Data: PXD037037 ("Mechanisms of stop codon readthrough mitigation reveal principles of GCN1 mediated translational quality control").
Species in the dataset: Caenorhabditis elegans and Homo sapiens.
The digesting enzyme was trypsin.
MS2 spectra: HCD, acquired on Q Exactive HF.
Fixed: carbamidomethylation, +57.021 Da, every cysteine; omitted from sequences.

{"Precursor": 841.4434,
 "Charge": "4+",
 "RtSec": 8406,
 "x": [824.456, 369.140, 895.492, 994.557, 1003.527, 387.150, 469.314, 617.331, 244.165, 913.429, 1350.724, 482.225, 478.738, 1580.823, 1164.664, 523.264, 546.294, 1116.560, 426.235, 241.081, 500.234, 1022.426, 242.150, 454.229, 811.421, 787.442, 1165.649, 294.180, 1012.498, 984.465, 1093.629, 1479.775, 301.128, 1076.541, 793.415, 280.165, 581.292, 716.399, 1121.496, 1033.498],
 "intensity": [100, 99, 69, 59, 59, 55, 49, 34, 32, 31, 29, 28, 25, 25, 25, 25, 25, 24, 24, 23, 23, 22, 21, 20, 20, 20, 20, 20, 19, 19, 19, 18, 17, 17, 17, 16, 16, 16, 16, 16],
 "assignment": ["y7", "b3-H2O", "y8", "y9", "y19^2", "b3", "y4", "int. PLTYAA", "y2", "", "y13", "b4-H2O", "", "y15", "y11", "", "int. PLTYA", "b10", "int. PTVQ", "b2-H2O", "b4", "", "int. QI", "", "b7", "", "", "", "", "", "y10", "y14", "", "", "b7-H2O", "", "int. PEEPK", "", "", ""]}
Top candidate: EEQIPLTYAAVAAPTVQTEGEAVVAPEEPKPK
Probability: 90%
Modified residues: none; Intensity explained: 74%; Cleavages seen: 15 of 31; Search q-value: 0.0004; Source protein: Caveolin-1 (cav-1, Q94051); Position in protein: 10-41; Species: Caenorhabditis elegans; Measured neutral mass: 3361.744 Da; Cleavage: one end was not made by the enzyme